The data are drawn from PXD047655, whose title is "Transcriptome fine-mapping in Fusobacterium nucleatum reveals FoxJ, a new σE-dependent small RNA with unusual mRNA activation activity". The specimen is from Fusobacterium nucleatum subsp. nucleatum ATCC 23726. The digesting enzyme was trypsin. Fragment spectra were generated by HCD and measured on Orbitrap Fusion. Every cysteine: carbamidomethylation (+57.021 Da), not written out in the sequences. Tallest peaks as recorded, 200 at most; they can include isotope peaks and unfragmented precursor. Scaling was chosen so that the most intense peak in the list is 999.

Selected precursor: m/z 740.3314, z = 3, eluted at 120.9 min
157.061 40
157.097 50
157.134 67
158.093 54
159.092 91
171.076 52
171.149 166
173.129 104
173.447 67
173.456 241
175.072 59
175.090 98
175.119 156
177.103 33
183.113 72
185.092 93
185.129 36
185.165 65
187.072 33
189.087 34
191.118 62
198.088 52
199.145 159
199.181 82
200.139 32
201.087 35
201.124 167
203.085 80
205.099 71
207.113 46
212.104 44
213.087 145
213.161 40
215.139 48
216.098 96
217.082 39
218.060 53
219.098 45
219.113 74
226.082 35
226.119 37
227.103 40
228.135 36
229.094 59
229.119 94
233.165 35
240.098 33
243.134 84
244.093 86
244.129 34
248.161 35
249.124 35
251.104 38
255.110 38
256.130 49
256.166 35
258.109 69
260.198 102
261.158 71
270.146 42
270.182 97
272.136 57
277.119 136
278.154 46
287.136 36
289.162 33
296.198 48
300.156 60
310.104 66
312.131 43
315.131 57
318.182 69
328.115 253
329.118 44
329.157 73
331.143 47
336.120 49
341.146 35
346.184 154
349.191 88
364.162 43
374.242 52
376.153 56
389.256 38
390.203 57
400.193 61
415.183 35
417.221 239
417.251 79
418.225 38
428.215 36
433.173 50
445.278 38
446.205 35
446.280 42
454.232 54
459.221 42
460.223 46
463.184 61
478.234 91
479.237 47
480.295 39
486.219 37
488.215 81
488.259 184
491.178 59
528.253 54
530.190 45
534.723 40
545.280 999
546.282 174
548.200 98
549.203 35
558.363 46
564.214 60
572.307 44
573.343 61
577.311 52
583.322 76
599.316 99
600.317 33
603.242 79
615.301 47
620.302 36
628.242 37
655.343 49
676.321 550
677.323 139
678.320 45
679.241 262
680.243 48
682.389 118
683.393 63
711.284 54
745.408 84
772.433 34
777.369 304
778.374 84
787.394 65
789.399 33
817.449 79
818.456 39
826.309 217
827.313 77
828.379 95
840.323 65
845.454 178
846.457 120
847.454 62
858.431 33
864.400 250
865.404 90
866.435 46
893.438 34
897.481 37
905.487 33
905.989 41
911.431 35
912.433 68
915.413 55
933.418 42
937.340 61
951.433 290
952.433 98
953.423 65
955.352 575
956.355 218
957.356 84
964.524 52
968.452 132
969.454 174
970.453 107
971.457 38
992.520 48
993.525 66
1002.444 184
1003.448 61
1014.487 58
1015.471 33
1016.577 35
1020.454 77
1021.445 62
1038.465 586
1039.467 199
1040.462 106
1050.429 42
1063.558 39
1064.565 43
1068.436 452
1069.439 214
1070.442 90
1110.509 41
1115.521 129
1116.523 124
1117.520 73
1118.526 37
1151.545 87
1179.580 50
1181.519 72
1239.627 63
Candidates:
- DPDYGMFELISSSTMGAAGNR: 99%
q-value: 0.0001; Protein: ABC transporter, substrate-binding protein, family 5 (oppA3, D5RBV3); Taxon: Fusobacterium nucleatum; Observed mass: 2217.972 Da; Order taken from the database: D1-P2
Ions assigned: 157.061 int(SS-H2O), 158.093 y1-NH3, 171.076 int(ST-H2O), 173.129 int(IS-CO), 175.072 int(SS), 175.119 y1, 183.113 int(IS-H2O), 185.092 a2, 189.087 int(ST), 201.124 int(IS), 213.087 b2, 215.139 int(EL-CO), 243.134 int(EL), 249.124 int(FE-CO), 272.136 y2-NH3, 277.119 int(FE), 289.162 y2, 310.104 b3-H2O, 328.115 b3, 329.118 b3 iso1, 329.157 y3-NH3, 331.143 int(MGAA), 336.120 int(DYG), 346.184 y3, 376.153 int(PDY), 390.203 int(FEL), 400.193 y4-NH3, 417.221 y4, 418.225 y4 iso1, 433.173 int(PDYG), 463.184 a4, 488.259 y5, 491.178 b4, 528.253 y6-NH3, 530.190 b5-H2O, 545.280 y6, 546.282 y6 iso1, 548.200 b5, 549.203 b5 iso1, 564.214 int(PDYGM), 676.321 y7, 677.323 y7 iso1, 678.320 y7 iso2, 679.241 b6, 680.243 b6 iso1, 711.284 int(PDYGMF), 777.369 y8, 778.374 y8 iso1, 826.309 b7, 827.313 b7 iso1, 864.400 y9, 865.404 y9 iso1, 933.418 y10-H2O, 937.340 b8-H2O, 951.433 y10, 952.433 y10 iso1, 955.352 b8, 956.355 b8 iso1, 957.356 b8 iso2, 1020.454 y11-H2O, 1038.465 y11, 1039.467 y11 iso1, 1040.462 y11 iso2, 1050.429 b9-H2O, 1068.436 b9, 1069.439 b9 iso1, 1070.442 b9 iso2, 1151.545 y12, 1181.519 b10